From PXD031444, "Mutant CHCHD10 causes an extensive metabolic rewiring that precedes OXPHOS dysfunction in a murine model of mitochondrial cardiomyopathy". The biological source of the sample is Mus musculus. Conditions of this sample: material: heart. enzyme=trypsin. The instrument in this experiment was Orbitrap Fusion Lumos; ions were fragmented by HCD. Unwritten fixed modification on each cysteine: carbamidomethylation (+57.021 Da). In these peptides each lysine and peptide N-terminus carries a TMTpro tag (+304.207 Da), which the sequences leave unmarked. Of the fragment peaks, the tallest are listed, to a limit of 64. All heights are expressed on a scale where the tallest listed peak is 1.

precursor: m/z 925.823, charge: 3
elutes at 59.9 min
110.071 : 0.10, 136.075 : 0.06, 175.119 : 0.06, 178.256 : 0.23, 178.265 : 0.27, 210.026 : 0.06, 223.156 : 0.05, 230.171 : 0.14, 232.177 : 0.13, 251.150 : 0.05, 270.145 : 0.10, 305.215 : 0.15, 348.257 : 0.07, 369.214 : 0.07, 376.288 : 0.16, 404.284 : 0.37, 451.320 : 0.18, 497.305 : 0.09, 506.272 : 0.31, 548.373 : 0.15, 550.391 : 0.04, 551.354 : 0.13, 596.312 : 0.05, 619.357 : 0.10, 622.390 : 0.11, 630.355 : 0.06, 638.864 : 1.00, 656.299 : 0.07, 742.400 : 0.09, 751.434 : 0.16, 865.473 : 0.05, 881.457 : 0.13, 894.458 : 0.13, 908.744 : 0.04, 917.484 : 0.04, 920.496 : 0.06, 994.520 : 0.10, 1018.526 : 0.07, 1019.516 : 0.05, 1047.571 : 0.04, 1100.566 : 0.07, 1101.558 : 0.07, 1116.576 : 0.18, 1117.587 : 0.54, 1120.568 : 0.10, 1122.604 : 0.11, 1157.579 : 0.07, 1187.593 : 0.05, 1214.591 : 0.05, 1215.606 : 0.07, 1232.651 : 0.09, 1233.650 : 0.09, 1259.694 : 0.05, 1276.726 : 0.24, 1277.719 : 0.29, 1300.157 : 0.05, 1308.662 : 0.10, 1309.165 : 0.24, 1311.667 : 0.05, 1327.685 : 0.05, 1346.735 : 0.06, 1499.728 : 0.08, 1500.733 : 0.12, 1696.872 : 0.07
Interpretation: VFAENEYGIGDPGETRDAVK (0.99)
Modified residues: only the fixed ones; Elemental formula: C110[13C]14H193N27[15N]4O40; Calculated monoisotopic mass: 2774.4372 Da; Intensity explained: 45%; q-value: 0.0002; Protein's organism: Mus musculus; Order not shown by the fragments: G10-D11, P12-E14, T15-A18
Fragment ions: 136.075 is Imm-Y, 305.215 is intact tag, 376.288 is a1, 404.284 is b1, 451.320 is y1, 497.305 is y6++, 550.391 is y2, 551.354 is b2, 622.390 is b3, 630.355 is y9-NH3++, 638.864 is y9++, 656.299 is internal PGETRD, 751.434 is b4, 865.473 is b5, 994.520 is b6, 1157.579 is b7, 1214.591 is b8, 1259.694 is y9-NH3, 1276.726 is y9, 1277.719 is y9 isotope, 1327.685 is b9, 1499.728 is b11, 1500.733 is b11 isotope